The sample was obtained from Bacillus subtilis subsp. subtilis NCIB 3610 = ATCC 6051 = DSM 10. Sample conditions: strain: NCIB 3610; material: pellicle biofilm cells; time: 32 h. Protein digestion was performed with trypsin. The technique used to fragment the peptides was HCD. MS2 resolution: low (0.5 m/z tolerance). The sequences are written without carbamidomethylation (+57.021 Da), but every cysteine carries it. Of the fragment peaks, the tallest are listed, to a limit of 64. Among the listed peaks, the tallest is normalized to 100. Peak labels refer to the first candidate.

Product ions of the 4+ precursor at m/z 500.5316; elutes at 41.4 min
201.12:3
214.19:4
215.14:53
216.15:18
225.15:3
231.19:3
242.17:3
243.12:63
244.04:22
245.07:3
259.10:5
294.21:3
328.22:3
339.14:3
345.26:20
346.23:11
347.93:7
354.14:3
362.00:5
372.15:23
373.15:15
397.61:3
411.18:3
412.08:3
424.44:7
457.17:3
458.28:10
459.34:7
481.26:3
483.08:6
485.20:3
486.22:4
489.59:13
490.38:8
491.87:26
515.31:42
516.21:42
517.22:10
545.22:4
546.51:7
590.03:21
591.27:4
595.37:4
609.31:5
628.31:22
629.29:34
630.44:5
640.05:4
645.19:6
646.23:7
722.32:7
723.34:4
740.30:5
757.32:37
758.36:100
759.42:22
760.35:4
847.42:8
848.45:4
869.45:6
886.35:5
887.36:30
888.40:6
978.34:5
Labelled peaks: 489.59 -> y8++ or b13-NH3+++; 546.51 -> y9++; 590.03 -> y10++; 609.31 -> b5; 628.31 -> y5-NH3; 722.32 -> b6; 723.34 -> b6 M+1; 847.42 -> y7; 848.45 -> y7 M+1
Hits:
  KHLTEIVSLMSDQLTKR (confident, 99%)
PTMs: none | Chemical formula: C86H151N25O27S | Theoretical neutral mass: 1998.0932 Da | Error: +2.0 ppm | Bonds covered: 5 of 16 | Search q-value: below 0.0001 | Stretches of unproven order: K1-E5, L9-M10, S11-R17